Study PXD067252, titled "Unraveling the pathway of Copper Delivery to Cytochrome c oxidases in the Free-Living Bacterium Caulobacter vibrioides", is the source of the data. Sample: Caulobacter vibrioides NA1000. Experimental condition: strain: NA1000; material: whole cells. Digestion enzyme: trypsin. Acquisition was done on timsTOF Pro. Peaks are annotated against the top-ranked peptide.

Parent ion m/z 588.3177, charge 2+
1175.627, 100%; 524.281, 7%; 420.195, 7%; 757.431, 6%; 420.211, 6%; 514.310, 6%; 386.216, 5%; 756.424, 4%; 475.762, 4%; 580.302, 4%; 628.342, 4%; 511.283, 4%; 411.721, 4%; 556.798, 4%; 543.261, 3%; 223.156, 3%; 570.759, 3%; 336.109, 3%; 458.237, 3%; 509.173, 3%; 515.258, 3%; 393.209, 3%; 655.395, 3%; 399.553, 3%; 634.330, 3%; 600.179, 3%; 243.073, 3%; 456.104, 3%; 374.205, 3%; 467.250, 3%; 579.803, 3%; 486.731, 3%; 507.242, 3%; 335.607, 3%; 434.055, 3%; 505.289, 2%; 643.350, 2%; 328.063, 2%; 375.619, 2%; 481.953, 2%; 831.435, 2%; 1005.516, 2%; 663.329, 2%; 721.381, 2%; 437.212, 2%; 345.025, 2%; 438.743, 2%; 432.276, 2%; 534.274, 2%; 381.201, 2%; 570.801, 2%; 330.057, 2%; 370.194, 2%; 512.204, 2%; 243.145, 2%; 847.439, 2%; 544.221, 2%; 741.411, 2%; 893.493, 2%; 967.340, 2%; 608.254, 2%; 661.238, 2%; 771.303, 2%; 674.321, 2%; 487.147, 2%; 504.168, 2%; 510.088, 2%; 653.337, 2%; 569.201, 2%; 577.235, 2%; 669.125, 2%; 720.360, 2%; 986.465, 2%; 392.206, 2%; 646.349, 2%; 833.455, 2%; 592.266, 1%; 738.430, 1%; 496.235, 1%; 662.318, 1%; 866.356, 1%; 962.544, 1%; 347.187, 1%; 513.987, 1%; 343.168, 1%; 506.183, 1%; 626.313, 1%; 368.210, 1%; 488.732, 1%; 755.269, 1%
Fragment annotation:
* 514.31 = y4
* 643.35 = y5 +E
* 756.42 = y6 +I
* 893.49 = y7 +H
* 475.76 = y8 2+ +G
* 511.28 = y9 2+ +A
* 420.20 = b5
* 662.32 = b7 +IE
* 437.21 = b9 2+ +PN
* 515.26 = b10 2+ +R
* 738.43 = y6-H2O
* 438.74 = y7-NH3 2+
* 467.25 = y8-NH3 2+
* 634.33 = a7
* 579.80 = precursor-NH3 2+
* 1175.63 = precursor
Possible sequences: {"GPAGHIEPNRK": 0.90}
Molecular formula: C50H82N18O15 | Calculated monoisotopic mass: 1174.6207 Da | Precursor error: +0.1 ppm | Share of listed intensity explained: 46% | Cleavages seen: 8 of 10 | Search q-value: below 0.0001 | Measured neutral mass: 1174.621 Da